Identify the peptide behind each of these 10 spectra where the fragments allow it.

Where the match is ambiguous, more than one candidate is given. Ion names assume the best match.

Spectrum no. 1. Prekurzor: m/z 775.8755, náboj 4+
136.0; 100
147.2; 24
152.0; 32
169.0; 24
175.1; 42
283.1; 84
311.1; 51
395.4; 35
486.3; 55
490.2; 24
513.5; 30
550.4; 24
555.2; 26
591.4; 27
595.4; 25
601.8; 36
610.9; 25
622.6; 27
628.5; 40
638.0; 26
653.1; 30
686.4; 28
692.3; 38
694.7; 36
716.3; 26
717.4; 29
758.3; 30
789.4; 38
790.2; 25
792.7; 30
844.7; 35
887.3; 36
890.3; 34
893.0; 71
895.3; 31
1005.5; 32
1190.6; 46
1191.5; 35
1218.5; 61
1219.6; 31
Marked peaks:
136.0	immonium Y
283.1	a2+
1218.5	b10+
486.3	y4+
311.1	b2+
175.1	y1+
628.5	y17+++
692.3	y6-H3PO4+ or b5-NH3+
789.4	y7-H3PO4+
887.3	y7+
601.8	y10++
844.7	y15++ or y16-H3PO4++
1005.5	y9-H3PO4+
1219.6	b10+ M+1
653.1	y5+
622.6	y17-H2O+++ or y17-NH3+++
555.2	y5-H3PO4+
Likeliest peptide: YFLERPPVSEPPSDQGVVDTPHS[+79.9663]PTLR
Est. probability: 98%
Calculated monoisotopic mass: 3099.4703 Da
Explained intensity: 51%
Cleavages seen: 7 of 26
Neutral mass: 3099.473 Da

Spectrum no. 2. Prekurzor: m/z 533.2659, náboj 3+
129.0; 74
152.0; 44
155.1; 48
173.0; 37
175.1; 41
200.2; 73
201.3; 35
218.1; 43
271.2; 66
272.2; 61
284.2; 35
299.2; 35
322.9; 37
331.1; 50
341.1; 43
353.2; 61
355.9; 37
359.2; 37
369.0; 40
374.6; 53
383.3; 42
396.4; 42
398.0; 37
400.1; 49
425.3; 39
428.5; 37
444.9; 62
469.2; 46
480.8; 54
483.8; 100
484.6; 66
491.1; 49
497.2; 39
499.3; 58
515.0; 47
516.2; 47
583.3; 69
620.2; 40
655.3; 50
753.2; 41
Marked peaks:
129.0	b2+
499.3	y5+
331.1	y3+
655.3	y7-H3PO4+
400.1	b5+
218.1	y2+
753.2	y7+
299.2	b4+
Likeliest peptide: AGAVTSSASLSS[+79.9663]PALAK
Est. probability: 90%
Next best: AGAVTSSASLS[+79.9663]SPALAK 10%
Calculated monoisotopic mass: 1596.7760 Da
Explained intensity: 20%
Cleavages seen: 7 of 16
Neutral mass: 1596.776 Da

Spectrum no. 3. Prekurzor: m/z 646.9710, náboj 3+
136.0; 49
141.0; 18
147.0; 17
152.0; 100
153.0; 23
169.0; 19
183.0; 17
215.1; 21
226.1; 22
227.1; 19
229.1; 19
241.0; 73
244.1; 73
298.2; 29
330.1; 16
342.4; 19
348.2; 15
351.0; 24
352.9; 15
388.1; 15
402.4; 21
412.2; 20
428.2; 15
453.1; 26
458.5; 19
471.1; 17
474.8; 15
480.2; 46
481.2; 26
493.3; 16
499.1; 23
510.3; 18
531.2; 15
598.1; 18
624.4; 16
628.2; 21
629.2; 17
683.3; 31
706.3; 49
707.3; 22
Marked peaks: no ion series assigned
Likeliest peptide: none found
Neutral mass: 1937.891 Da

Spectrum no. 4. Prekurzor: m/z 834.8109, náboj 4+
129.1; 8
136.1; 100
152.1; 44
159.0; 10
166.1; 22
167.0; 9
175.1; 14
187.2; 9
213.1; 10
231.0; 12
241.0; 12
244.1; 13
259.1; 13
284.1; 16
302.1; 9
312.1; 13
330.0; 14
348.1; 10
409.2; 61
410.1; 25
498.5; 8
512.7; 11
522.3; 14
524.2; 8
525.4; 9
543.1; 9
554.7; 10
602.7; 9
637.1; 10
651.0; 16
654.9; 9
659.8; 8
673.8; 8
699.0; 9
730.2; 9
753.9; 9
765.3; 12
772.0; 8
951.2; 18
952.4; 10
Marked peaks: no ion series assigned
Likeliest peptide: unknown
Neutral mass: 3335.214 Da

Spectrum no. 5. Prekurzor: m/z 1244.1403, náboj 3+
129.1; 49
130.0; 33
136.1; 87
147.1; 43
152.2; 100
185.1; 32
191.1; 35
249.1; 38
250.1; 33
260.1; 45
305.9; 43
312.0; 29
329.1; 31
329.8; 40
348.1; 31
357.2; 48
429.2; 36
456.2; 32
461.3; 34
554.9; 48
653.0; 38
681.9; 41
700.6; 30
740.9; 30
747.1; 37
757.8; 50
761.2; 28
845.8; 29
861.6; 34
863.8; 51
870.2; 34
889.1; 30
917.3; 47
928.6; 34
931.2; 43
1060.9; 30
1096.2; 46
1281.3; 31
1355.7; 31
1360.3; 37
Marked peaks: no ion series assigned
Likeliest peptide: unidentified
Neutral mass: 3729.399 Da

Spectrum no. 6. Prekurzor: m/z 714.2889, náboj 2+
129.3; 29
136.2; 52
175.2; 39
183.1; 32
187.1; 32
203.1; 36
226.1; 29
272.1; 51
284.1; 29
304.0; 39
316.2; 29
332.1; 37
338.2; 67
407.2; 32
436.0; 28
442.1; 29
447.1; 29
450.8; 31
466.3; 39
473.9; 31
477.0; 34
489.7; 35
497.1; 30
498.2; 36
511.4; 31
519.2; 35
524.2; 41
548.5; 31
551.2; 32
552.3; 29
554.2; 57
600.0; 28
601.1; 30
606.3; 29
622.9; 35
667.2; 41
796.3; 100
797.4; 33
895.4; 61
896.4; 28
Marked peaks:
796.3	y6+
338.2	y2+
895.4	y7+
554.2	y4+
136.2	immonium Y
272.1	b3-H3PO4+
667.2	y5+
175.2	y1+
203.1	b2+
797.4	y6+ M+1
896.4	y7+ M+1
Likeliest peptide: SDS[+79.9663]YVELSEYR
Est. probability: 85%
Next best: S[+79.9663]DSYVELSEYR 15%
Calculated monoisotopic mass: 1426.5654 Da
Explained intensity: 38%
Cleavages seen: 7 of 10
Neutral mass: 1426.563 Da

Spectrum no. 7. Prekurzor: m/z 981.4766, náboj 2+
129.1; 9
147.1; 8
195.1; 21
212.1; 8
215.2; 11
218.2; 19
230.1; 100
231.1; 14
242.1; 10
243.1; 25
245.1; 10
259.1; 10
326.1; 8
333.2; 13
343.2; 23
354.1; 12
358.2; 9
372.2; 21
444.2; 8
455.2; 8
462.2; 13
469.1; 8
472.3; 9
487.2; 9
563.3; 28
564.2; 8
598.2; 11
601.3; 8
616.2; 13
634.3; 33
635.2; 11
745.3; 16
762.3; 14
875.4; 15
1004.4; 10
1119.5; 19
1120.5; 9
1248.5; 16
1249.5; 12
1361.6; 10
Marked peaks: no ion series assigned
Likeliest peptide: unassigned
Neutral mass: 1960.939 Da

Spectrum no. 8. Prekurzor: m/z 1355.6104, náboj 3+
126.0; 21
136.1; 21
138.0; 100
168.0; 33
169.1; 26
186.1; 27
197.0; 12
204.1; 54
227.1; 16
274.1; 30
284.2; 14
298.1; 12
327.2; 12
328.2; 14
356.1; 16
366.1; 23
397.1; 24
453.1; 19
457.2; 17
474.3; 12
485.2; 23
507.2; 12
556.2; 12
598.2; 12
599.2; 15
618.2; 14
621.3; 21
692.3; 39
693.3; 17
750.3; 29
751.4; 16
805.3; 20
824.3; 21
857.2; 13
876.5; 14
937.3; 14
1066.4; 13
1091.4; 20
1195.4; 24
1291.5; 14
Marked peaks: no ion series assigned
Likeliest peptide: unknown
Neutral mass: 4063.809 Da

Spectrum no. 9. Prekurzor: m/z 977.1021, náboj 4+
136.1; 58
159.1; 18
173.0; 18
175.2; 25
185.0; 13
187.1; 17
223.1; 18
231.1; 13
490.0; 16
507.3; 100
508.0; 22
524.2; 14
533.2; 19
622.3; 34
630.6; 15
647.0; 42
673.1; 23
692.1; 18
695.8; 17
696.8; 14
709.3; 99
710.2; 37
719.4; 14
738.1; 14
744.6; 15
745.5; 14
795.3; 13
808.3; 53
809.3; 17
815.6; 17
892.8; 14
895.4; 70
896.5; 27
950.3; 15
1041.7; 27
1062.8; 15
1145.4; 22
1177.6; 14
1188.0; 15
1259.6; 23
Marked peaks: no ion series assigned
Likeliest peptide: unknown
Neutral mass: 3904.379 Da

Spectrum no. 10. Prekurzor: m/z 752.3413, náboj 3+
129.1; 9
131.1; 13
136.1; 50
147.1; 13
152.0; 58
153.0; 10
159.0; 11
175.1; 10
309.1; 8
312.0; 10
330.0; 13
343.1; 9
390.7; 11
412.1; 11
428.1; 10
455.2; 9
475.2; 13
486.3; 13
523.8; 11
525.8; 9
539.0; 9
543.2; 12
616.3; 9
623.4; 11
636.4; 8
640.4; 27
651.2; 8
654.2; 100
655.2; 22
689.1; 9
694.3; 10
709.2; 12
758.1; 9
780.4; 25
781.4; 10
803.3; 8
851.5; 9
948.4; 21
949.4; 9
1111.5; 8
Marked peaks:
654.2	b12++
640.4	y6+
780.4	y8-H3PO4+
948.4	b9-H2O+
486.3	y4+
131.1	a2+
543.2	y5+
390.7	y8-H3PO4++
159.0	b2+
523.8	y10++
781.4	y8-H3PO4+ M+1
175.1	y1+
343.1	b4-H3PO4+
455.2	b8++
851.5	y16++ or y9-H3PO4+
689.1	y14-H3PO4++ or b13++
1111.5	b11-H3PO4+
636.4	y12-H2O++
651.2	b6-NH3+
Likeliest peptide: SAS[+79.9663]DINLKGDQPAAS[+79.9663]PGPTLR
Est. probability: 85%
Next best: S[+79.9663]ASDINLKGDQPAAS[+79.9663]PGPTLR 15%
Calculated monoisotopic mass: 2254.0032 Da
Explained intensity: 51%
Cleavages seen: 8 of 20
Neutral mass: 2254.002 Da

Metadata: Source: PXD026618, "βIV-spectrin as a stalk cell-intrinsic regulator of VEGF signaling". Organism: Mus musculus. Cell lysates in-gel digested with trypsin or in-solution digested with sequential TiO2/Fe-NTA phosphopeptide enrichment (n=3 per group); nanoLC-ESI-MS/MS positive mode on Orbitrap Fusion Lumos; Mascot/Scaffold search, Progenesis label-free quantification. Measurements were performed with Orbitrap Fusion Lumos as the instrument. Low-resolution MS/MS; allow 0.5 m/z on fragment masses.